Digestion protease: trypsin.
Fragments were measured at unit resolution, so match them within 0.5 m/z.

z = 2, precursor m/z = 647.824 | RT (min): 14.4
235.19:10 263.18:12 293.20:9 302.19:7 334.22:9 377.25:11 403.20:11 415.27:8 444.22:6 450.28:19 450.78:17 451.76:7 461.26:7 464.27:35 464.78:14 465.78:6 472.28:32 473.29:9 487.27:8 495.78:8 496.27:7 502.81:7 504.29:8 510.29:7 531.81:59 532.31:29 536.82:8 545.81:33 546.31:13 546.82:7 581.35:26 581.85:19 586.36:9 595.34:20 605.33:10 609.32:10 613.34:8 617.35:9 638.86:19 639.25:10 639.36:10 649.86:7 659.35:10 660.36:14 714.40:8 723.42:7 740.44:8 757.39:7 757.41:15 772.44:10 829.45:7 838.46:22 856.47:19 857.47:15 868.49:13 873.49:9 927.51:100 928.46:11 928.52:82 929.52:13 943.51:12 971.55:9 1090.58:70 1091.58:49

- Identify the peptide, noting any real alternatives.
  #1 GFATVHGSVAYVS: almost certain

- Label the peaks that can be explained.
  510.29: y10^2 | 1090.58: y11 +A | 377.25: b4 | 613.34: b6 +VH | 757.41: b8 +GS | 856.47: b9 +V | 927.51: b10 +A | 464.27: b10^2 | 595.34: b6-H2O | 838.46: b9-H2O | 545.81: y11^2 or b11^2 | 638.86: p-H2O^2 | 928.46: b10 13C | 1091.58: y11 13C

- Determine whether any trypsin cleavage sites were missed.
  No site was missed.